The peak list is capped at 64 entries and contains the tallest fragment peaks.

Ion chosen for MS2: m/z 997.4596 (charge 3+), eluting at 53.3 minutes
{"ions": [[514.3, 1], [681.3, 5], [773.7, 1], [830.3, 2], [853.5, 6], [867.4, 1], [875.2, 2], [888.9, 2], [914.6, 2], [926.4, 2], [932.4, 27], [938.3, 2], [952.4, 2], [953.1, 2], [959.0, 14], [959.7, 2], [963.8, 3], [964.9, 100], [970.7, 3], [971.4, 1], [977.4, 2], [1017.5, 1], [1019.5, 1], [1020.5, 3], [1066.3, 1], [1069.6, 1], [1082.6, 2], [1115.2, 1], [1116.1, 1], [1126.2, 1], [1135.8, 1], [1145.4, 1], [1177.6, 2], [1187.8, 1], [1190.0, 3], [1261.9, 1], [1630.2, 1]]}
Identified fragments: 681.3 [y12^2]; 853.5 [b7]; 952.4 [b8]; 970.7 [y17-98^2]; 1190.0 [y21-98^2]; 964.9 [precursor-98^3]
Proposed peptide: RLEDLLIVIS[+79.9663]DS[+79.9663]DGEETKEENGLQK 0.80; alternatively RLEDLLIVIS[+79.9663]DSDGEET[+79.9663]KEENGLQK 0.05
These differ only in where the modification sits.
Protein match: BRCA1-A complex subunit RAP80 (Uimc1, Q5U5Q9) | Residues: 35-59 | Protein's organism: Mus musculus

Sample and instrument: The sample originates from Mus musculus. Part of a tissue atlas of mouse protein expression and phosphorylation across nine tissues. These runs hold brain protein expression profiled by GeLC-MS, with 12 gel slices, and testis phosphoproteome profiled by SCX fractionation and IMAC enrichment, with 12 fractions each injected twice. Sample conditions: run type: fraction series; material: testis; extract: phosphopeptides, SCX-IMAC enrichment; fraction: 10. Digested with trypsin. Instrument = LTQ Orbitrap; fragmentation = CID. Fragment m/z values are accurate only to about 0.5.